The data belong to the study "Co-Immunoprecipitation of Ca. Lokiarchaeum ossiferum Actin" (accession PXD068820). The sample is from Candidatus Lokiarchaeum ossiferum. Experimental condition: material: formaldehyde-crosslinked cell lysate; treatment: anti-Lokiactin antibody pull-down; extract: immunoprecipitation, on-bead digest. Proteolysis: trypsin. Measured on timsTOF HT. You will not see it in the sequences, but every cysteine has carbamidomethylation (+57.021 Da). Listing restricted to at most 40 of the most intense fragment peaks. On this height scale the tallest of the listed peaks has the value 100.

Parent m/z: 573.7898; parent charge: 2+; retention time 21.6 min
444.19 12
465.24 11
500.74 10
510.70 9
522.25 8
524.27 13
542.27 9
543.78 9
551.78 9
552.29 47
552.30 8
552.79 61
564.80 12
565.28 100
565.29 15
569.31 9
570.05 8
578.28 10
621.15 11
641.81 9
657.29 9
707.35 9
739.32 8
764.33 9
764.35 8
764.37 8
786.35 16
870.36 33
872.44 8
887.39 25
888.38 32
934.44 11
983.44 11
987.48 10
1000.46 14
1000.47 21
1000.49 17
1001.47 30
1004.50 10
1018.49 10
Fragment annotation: 1004.50: y8 | 542.27: b4 | 657.29: b5 | 786.35: b6 | 887.39: b7 | 444.19: b7^2 | 1000.47: b8 | 500.74: b8^2 | 872.44: y7-H2O | 987.48: y8-NH3 | 524.27: b4-H2O | 870.36: b7-NH3 | 983.44: b8-NH3 | 565.28: parent-NH3^2
Candidate sequences:
1. [+43.0058]-VNERDETIK, probability 85%
Elemental formula: C46H79N15O19; Calculated mass: 1145.5677 Da; Intensity explained: 42%; Bonds covered: 6 of 8; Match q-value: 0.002; From protein: Chromosome partition protein Smc (NEF87_002809, A0ABY6HSN6); Order taken from the database: N2-R4